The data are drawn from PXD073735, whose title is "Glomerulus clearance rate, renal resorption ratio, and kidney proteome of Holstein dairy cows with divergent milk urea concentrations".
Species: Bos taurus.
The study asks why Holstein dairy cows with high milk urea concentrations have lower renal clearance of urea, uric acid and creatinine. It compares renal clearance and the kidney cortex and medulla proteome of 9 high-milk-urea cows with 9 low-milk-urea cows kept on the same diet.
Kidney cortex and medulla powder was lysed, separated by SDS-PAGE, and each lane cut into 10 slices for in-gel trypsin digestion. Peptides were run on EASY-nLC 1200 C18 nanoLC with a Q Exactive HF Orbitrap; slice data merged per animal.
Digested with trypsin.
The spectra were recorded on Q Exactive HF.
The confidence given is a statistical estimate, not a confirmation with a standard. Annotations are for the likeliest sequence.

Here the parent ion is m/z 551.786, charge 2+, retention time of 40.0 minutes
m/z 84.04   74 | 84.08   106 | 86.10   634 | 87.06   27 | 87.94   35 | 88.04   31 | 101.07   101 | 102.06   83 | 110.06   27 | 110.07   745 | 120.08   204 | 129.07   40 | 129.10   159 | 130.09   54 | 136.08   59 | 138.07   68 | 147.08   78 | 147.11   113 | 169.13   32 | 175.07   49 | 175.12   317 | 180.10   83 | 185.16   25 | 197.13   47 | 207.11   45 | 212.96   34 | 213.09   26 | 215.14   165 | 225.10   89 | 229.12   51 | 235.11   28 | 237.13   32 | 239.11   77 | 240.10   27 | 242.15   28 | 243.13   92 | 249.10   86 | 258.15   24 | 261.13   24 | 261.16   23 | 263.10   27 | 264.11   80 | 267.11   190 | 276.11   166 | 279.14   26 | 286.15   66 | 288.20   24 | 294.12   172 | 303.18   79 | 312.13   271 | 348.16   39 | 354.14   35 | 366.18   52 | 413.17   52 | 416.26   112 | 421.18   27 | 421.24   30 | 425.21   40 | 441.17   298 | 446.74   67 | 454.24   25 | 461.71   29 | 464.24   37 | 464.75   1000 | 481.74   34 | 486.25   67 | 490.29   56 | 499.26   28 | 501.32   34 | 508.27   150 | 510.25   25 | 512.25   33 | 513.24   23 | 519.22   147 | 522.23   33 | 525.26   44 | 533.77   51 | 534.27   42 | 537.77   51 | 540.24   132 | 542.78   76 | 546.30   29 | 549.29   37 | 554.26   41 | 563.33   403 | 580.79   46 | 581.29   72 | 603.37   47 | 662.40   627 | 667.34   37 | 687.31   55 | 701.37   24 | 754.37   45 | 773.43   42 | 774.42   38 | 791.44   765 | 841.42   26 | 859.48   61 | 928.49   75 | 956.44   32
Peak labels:
175.12	y1 +R
303.18	y2 +Q
416.26	y3 +L
563.33	y4 +F
662.40	y5 +V
791.44	y6 +E
928.49	y7 +H
464.75	y7++
508.27	y8++ +S
175.07	b2 +SS
312.13	b3 +H
441.17	b4 +E
540.24	b5 +V
687.31	b6 +F
286.15	y2-NH3
546.30	y4-NH3
773.43	y6-H2O
774.42	y6-NH3
499.26	y8-H2O++
294.12	b3-H2O
522.23	b5-H2O
147.08	a2
413.17	a4
542.78	p-H2O++
225.10	int(SH)
229.12	int(EV)
239.11	int(HE-CO)
242.15	int(LQ)
249.10	int(HE-H2O)
261.16	int(FL)
267.11	int(HE)
354.14	int(SHE)
366.18	int(HEV)
513.24	int(HEVF)
84.04	imm(E-H2O)
86.10	imm(L/I)
101.07	imm(Q)
102.06	imm(E)
110.07	imm(H)
120.08	imm(F)
Ranking: {"SSHEVFLQR": "99%"}
Molecular formula: C48H75N15O15
Monoisotopic mass: 1101.5567 Da
Explained intensity: 71%
Bond coverage: 8 of 8
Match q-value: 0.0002
Precursor neutral mass: 1101.557 Da
Stretches of unproven order: none